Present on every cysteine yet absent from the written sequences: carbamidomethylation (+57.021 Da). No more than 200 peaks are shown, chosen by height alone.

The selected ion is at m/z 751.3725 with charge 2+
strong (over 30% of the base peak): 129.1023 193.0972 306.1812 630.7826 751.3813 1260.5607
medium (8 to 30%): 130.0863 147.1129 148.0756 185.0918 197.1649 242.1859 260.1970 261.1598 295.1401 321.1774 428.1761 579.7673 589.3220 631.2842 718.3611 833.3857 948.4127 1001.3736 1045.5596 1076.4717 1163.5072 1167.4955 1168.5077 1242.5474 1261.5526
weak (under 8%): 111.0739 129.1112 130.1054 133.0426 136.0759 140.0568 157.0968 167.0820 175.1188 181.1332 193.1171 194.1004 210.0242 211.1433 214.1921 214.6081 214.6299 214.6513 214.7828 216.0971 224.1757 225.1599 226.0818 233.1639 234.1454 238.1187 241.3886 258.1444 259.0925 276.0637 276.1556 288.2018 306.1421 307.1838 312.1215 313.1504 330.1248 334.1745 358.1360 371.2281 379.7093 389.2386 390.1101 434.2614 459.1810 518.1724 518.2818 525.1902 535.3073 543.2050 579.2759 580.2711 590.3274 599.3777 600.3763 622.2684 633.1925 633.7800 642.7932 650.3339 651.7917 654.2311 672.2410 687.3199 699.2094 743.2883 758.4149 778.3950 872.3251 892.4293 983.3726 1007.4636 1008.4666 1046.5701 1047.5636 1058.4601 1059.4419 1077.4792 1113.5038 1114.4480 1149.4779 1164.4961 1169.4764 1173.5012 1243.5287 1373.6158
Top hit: KLPSQDDEAEELK
Reliability: 0.99
Formula: C63H104N16O26
Matched intensity: 47%
Bond coverage: 12 of 12
Source protein: Cyclic nucleotide-gated channel beta-1 (Cngb1, E1AZ71)
Location: 590-602
Order taken from the database: none
Assignments: 129.1023: y1-H2O, 130.0863: y1-NH3, 130.1054: y1-H2O isotope, 147.1129: y1, 214.1921: a2, 224.1757: b2-H2O, 225.1599: b2-NH3, 242.1859: b2, 260.1970: y2, 295.1401: PSQ-H2O internal, 313.1504: PSQ internal, 371.2281: y3-H2O, 389.2386: y3, 428.1761: PSQD internal, 518.2818: y4, 543.2050: PSQDD internal, 589.3220: y5, 590.3274: y5 isotope, 622.2684: y11-NH3++, 630.7826: y11++, 631.2842: y11++ isotope, 687.3199: y12++, 718.3611: y6, 833.3857: y7, 948.4127: y8, 1058.4601: y9-H2O, 1059.4419: y9-NH3, 1076.4717: y9, 1077.4792: y9 isotope, 1113.5038: b10, 1163.5072: y10, 1242.5474: b11, 1243.5287: y11-NH3, 1260.5607: y11

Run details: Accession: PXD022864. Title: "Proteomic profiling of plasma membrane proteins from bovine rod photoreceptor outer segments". Organisms in this study: Bos taurus and Mus musculus. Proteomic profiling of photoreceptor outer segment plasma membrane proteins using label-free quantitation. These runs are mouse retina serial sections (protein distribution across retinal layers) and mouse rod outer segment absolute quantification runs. The sample: material: retina serial section; section number: 1. Protein cleavage by trypsin. The fragmentation method was HCD, and the measurements were made on Q Exactive HF.